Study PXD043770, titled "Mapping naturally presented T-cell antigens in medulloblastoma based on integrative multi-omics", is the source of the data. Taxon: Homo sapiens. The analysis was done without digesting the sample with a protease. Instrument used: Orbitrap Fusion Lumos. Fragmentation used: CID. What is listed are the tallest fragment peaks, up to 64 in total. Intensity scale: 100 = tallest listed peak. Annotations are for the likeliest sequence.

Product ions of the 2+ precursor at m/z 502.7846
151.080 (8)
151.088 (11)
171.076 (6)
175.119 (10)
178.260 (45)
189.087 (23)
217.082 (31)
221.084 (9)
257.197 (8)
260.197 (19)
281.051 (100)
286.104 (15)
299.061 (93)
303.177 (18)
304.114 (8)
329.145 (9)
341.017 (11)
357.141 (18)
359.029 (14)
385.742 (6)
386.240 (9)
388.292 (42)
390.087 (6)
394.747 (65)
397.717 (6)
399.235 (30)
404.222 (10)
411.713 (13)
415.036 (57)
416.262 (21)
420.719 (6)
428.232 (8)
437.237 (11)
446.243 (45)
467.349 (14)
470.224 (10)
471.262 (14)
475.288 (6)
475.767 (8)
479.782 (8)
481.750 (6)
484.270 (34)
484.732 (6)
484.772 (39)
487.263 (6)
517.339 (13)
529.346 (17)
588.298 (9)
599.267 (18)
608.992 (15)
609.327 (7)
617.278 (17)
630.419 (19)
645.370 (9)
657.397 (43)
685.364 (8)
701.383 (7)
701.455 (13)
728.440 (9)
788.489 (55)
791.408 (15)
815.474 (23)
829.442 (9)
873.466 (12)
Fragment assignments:
189.087 a2
217.082 b2
260.197 y2
286.104 b3-H2O
304.114 b3
357.141 b4-H2O
385.742 y7-H2O 2+
386.240 int. EKK
388.292 y3
394.747 y7 2+
428.232 b8-H2O 2+
437.237 b8 2+
470.224 b5-H2O
517.339 y4
599.267 b6-H2O
617.278 b6
630.419 y5
701.455 y6
788.489 y7
873.466 b8
Rank 1: SESALEKKL
Conf.: 99%
Chemical formula: C43H77N11O16 | Monoisotopic mass: 1003.5550 Da | Share of listed intensity explained: 33% | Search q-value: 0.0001 | Order not fixed by the main ion series: S1-E2
Apparently also in the isolation window: TSSAQIIQR, 2+, precursor 502.28. Ions: y1 175.119, y2 303.177, y3 416.262, y4 529.346, b6 588.298, b7 701.383, y6 728.440, y7 815.474, b8 829.442